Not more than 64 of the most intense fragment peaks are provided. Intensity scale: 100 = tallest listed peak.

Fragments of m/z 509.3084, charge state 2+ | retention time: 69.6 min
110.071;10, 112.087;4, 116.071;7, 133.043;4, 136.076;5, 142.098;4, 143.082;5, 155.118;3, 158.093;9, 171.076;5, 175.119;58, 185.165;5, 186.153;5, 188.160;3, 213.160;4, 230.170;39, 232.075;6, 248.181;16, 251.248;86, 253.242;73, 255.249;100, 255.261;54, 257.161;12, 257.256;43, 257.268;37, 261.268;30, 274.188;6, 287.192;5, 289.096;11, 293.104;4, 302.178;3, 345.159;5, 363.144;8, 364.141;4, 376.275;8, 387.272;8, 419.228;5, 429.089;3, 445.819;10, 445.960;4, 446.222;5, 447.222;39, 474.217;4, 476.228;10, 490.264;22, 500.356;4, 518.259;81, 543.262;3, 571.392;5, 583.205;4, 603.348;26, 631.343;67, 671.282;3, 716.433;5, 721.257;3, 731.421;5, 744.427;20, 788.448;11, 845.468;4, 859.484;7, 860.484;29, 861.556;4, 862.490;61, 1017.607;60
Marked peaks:
Imm-R-NH3 112.087
Imm-C(cam) 133.043
y1-NH3 158.093
y1 175.119
cleaved tag 230.170
y2-NH3 257.161
y2 274.188
b1 287.192
int. C(cam)AI 345.159
y3 387.272
a2 419.228
b2 447.222
a3 490.264
y4 500.356
b3 518.259
y5 571.392
a4 603.348
b4 631.343
a5 716.433
y6 731.421
b5 744.427
precursor 1017.607
Rank 1: (tmt)-GC(cam)AIIVR
Estimated confidence: 0.99
Modifications: a TMT 6/10/11-plex tag on the N-terminus and carbamidomethylation on C2
Matched intensity: 41%
Species: Cyprinodon variegatus
Neutral mass: 1016.602 Da
Order taken from the database: none

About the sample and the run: The sample was taken from Cyprinodon variegatus. The digest was prepared with trypsin. The spectra were recorded on LTQ Orbitrap Elite.